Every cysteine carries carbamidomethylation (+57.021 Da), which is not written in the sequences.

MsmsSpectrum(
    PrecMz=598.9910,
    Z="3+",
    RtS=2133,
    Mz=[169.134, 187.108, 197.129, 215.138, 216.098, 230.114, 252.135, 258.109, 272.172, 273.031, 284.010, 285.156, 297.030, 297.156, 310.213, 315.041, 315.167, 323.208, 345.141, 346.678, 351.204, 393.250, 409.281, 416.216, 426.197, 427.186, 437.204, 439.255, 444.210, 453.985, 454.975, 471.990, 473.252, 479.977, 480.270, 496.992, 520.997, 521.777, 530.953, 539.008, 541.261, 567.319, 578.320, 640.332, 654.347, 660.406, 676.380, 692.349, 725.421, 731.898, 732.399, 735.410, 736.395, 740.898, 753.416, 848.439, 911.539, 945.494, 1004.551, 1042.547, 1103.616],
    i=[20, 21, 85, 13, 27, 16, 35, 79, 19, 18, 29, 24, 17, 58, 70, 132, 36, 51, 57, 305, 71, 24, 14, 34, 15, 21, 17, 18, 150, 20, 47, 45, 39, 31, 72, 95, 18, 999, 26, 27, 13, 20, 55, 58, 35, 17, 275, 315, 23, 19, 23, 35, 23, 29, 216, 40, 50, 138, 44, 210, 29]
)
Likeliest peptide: VSQEPVIPPGVPDAHPR, 0.99
Formula: C80H127N23O24
Monoisotopic mass: 1793.9424 Da
Precursor mass error: +4.9 ppm
Explained intensity: 83%
Backbone bonds with an ion: 12 of 16
Protein's organism: Homo sapiens
Measured neutral mass: 1793.951 Da
Order not fixed by the main ion series: V1-S2, P12-D13, A14-H15, P16-R17
Annotated peaks:
- y2, 272.172
- y4, 480.270
- y6, 692.349
- y6++, 346.678
- y8, 848.439
- y9, 945.494
- y9++, 473.252
- y10, 1042.547
- y10++, 521.777
- y11++, 578.320
- y13++, 676.380
- y14++, 740.898
- b2, 187.108
- b3, 315.167
- b4, 444.210
- b5, 541.261
- b6, 640.332
- b7, 753.416
- b10, 1004.551
- b11, 1103.616
- y14-H2O++, 731.898
- b3-H2O, 297.156
- b4-H2O, 426.197
- b4-NH3, 427.186
- b7-H2O, 735.410
- b7-NH3, 736.395
- a4, 416.216
- a7, 725.421
- int(PV-CO), 169.134
- int(PV), 197.129
- int(SQ), 216.098
- int(QE-CO), 230.114
- int(PPG), 252.135
- int(QE), 258.109
- int(PVI), 310.213
- int(SQE), 345.141
- int(PPGV), 351.204
- int(EPVI), 439.255
- y14-H2O++ isotope, 732.399

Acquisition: The sample comes from Homo sapiens. The data were collected using HCD fragmentation.